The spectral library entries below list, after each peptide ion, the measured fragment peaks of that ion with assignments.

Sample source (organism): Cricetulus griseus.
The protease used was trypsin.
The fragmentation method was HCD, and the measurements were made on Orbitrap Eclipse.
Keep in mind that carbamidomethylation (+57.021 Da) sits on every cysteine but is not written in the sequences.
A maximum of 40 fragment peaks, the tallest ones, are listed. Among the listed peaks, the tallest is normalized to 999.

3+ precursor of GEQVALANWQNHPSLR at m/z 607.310
159.075 135 a2
169.096 242
175.119 167 y1
185.165 280
187.071 182 b2
199.107 130
199.179 170
200.138 143
213.160 169
215.138 128
221.083 184
225.042 163
227.102 130
239.094 154
315.129 234 b3
446.232 146
472.287 261 y4
492.730 363
493.221 213
501.728 172
560.283 184
571.794 999
576.288 231 y9 2+
598.312 161 b6
604.307 146
611.800 257 y10 2+
659.340 126 y11-H2O 2+
660.328 226
668.344 220 y11 2+
703.866 338 y12 2+
723.378 163 y6
765.344 153
772.430 151
824.419 157
837.417 179
850.415 127
859.426 206
916.482 417
949.466 174
1045.532 425
Match probability: 99%

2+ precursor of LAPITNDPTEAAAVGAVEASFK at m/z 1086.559
160.864 62
183.149 367 internal PI-CO
211.143 269 internal PI
282.179 177 b3
294.181 142 y2
312.191 250 internal PIT
331.124 83 internal TND
367.269 70 a4
381.213 131 y3
395.263 82 b4
426.234 84 internal PITN
452.248 132 y4
523.248 61
541.260 900 internal PITND
581.292 219 y5
612.298 60
680.358 151 y6
708.353 57 b7-NH3
725.382 84 b7
751.394 55 y7
808.417 465 y8
868.409 65
907.490 244 y9
939.433 53
978.523 264 y10
985.992 211 y20-NH3 2+
994.497 645 y20 2+
994.998 969 y20 2+ iso1
1010.471 65
1049.564 260 y11
1120.594 253 y12
1180.578 61
1249.641 115 y13
1350.691 107 y14
1447.740 999 y15
1562.765 214 y16
1676.823 186 y17
1677.786 194
1777.854 248 y18
1778.856 307 y18 iso1
Match probability: 99%